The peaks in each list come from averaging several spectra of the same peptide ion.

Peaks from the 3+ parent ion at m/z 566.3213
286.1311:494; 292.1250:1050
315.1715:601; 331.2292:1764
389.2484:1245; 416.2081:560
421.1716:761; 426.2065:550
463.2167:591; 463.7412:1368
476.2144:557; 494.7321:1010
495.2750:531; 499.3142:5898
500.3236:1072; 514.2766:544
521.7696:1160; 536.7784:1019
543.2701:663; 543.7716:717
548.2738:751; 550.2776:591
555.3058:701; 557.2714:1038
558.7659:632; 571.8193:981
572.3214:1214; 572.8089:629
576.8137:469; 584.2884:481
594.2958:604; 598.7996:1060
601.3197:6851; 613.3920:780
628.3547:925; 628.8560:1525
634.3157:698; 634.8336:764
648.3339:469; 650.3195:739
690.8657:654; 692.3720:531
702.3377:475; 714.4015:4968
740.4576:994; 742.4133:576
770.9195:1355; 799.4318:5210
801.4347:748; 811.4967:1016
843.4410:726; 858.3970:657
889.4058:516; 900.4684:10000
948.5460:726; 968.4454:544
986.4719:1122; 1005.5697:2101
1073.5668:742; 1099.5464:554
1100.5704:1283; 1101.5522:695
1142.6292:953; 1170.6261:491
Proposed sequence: VGGDIIHGHAQIPALAK, probability 0.99
Modified residues: none; Formula: C76H125N23O21; Calculated mass: 1695.9420 Da; Share of listed intensity explained: 36%; Backbone bonds with an ion: 13 of 16
Annotated peaks:
- 331.2292: y3 +LAK
- 499.3142: y5 +PA
- 740.4576: y7 +QI
- 811.4967: y8 +A
- 948.5460: y9 +H
- 1005.5697: y10 +G
- 1142.6292: y11 +H
- 571.8193: y11++
- 628.3547: y12++ +I
- 742.4133: y14++ +DI
- 495.2750: y14+++
- 770.9195: y15++ +G
- 514.2766: y15+++
- 799.4318: y16++ +G
- 555.3058: b6
- 692.3720: b7 +H
- 543.2701: b11++
- 648.3339: b13++ +IP
- 286.1311: int. GDI
- 500.3236: y5 iso1
- 543.7716: b11++ iso1
- 572.3214: y11++ iso1

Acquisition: This one is from Zea mays. Note that fragmentation was by CID.